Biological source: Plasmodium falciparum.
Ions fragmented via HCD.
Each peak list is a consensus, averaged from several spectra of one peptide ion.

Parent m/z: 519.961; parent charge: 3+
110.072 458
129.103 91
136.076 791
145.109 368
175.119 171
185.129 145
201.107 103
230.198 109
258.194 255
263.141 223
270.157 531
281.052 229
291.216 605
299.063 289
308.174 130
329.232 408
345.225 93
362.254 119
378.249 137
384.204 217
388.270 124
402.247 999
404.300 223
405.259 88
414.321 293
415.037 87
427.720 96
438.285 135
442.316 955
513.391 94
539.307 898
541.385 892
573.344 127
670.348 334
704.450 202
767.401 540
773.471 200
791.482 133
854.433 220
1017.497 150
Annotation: 175.119 [y1], 345.225 [y3], 402.247 [y4], 539.307 [y5], 270.157 [y5 2+], 670.348 [y6], 767.401 [y7], 384.204 [y7 2+], 854.433 [y8], 427.720 [y8 2+], 1017.497 [y9], 258.194 [b1], 329.232 [b2], 442.316 [b3], 541.385 [b4], 704.450 [b5], 791.482 [b6], 773.471 [b6-H2O], 230.198 [a1], 414.321 [a3], 513.391 [a4], 185.129 [int(AI)], 263.141 [int(VY)], 308.174 [int(HGI)], 110.072 [immonium H], 136.076 [immonium Y], 145.109 [tag ion]
Best hit: (itraq4)-LAIVYSPMHGIGR
P(correct): 0.99
Modified residues: an iTRAQ 4-plex tag on the N-terminus; Chemical formula: C68[13C]3H116N19[15N]O17S; Calculated monoisotopic mass: 1556.8619 Da; Intensity explained: 81%; Order not shown by the fragments: I11-G12